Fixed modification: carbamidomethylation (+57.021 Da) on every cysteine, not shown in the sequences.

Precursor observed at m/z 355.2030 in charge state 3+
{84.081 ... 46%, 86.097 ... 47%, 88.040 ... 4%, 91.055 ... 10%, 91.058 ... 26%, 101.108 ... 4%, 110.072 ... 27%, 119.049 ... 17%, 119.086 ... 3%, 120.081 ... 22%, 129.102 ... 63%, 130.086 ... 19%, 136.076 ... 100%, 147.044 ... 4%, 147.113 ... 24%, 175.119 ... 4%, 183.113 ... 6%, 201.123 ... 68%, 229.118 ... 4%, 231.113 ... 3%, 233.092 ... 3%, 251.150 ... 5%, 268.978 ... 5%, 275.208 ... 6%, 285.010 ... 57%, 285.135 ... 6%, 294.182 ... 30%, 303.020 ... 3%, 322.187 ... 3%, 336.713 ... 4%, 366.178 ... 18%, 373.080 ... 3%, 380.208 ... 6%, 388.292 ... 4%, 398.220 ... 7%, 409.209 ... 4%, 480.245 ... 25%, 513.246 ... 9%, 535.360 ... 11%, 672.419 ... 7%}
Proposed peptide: YDLHFLKK
Probability: 99%
Other candidates: none found
Theoretical neutral mass: 1062.5862 Da | Intensity explained: 59% | Backbone bonds with an ion: 5 of 7 | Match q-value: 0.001 | From protein: Anion exchange protein (G4VMR3) | Taxon: Schistosoma mansoni | Order taken from the database: Y1-L3
Peak annotations: imm(K-17) 84.081 | imm(L/I) 86.097 | imm(D) 88.040 | imm(K) 101.108 | imm(H) 110.072 | imm(F) 120.081 | y1-18 129.102 | y1-17 130.086 | imm(Y) 136.076 | y1 147.113 | y2 275.208 | y5(2+) 336.713 | DLH internal 366.178 | y3 388.292 | LHF internal 398.220 | DLHF internal 513.246 | y4 535.360 | y5 672.419

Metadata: The sample is from Schistosoma mansoni. Experimental condition: material: esophageal fragment; time: adult, 45 days after mouse infection. Protease used: trypsin.